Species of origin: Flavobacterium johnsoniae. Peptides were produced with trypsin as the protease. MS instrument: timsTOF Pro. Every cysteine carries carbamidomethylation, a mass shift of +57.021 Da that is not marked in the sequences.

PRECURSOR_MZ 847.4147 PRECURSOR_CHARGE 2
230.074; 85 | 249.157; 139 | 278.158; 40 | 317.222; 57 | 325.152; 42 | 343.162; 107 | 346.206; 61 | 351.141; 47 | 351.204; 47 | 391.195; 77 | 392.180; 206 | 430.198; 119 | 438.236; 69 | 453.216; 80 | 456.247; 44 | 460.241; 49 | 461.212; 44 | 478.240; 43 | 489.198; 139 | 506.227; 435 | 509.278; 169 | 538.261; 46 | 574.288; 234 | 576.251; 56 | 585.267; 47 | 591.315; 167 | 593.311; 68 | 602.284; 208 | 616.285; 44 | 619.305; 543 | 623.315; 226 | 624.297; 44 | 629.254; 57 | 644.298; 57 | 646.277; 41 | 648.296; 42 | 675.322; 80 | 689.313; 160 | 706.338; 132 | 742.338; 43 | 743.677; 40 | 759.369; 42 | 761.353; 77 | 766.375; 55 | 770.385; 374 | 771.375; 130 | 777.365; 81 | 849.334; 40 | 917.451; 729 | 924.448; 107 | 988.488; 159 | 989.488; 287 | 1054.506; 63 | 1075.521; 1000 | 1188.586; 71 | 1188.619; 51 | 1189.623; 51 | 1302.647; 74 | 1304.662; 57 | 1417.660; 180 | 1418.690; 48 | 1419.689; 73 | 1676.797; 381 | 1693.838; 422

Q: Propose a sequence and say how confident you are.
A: YIDNLSAFFNYQAK 99%

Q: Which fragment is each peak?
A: a2+ = 249.16; internal IDN = 343.16; y3+ = 346.21; b3+ = 392.18; internal SAFF = 453.22; internal IDNL = 456.25; b4-NH3+ = 489.20; b4+ = 506.23; y4+ = 509.28; y9++ = 538.26; a5+ = 591.32; b5-NH3+ = 602.28; b5+ = 619.31; y5+ = 623.32; b6-NH3+ = 689.31; b6+ = 706.34; b7-H2O+ = 759.37; y6+ = 770.39; b7+ = 777.37; y7+ = 917.45; b8+ = 924.45; y8+ = 988.49; b9-NH3+ = 1054.51; y9+ = 1075.52; y10+ = 1188.62; y10+ M+1 = 1189.62; y11+ = 1302.65; y12+ = 1417.66

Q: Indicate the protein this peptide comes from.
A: TonB-dependent siderophore receptor (Fjoh_4039, A5FCM0), residues 419 to 432.

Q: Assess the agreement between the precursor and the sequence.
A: Theoretical m/z 847.4147; mass error 0.0 ppm.

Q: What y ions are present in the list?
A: y3, y4, y5, y6, y7, y8, y9, y10, y11 and y12.